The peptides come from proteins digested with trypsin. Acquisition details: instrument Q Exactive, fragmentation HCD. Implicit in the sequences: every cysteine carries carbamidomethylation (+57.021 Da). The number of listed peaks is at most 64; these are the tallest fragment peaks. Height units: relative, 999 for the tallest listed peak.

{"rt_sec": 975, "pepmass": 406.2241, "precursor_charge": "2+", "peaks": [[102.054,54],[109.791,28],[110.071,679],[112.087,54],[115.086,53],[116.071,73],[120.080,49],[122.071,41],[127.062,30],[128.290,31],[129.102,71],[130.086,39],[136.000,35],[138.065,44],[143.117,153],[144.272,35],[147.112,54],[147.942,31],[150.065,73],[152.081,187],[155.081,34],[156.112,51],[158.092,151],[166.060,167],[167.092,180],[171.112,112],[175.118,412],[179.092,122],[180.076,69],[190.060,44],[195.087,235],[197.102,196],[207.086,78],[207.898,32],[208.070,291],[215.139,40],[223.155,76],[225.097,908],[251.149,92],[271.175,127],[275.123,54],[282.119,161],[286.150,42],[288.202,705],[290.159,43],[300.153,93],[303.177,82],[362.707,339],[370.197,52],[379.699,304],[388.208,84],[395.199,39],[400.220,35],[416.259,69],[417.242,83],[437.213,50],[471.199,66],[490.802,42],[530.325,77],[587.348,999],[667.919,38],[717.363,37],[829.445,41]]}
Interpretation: SHGIEIR
Posterior probability: 0.99
Modified residues: none
Monoisotopic mass: 810.4348 Da
Precursor error: -1.4 ppm
Explained intensity: 68%
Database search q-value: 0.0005
Stretches of unproven order: none
What each peak is: Imm-E (102.05); Imm-H (110.07); Imm-R-NH3 (112.09); GI-CO internal (143.12); y1-NH3 (158.09); HG-CO internal (167.09); GI internal (171.11); y1 (175.12); HG internal (195.09); a2 (197.10); b2-H2O (207.09); b2 (225.10); y2-NH3 (271.18); b3 (282.12); y2 (288.20); GIE internal (300.15); y6²⁺ (362.71); b4 (395.20); y3-NH3 (400.22); y3 (417.24); HGIE internal (437.21); y4 (530.33); y5 (587.35)